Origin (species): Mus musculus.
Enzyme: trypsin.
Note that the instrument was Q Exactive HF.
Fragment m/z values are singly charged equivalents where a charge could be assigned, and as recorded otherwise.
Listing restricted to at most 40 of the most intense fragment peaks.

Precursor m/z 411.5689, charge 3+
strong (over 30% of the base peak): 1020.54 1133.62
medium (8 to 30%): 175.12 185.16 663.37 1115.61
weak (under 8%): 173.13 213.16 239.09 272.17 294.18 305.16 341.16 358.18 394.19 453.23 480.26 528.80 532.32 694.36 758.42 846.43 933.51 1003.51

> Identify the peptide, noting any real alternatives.
- VLSNRPIMFR (prob. 0.99)

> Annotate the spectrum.
175.12 [y1], 185.16 [a2], 213.16 [b2], 305.16 [y2-17], 358.18 [int SNR], 453.23 [y3], 663.37 [y5], 933.51 [y7], 1003.51 [y8-17], 1020.54 [y8], 1115.61 [y9-18], 1133.62 [y9]

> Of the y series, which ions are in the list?
y1, y3, y5, y7, y8 and y9.

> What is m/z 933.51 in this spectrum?
That's y7 at m/z 933.51, in other words the last 7 residues (NRPIMFR), charge 1+.

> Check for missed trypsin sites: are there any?
Zero missed sites.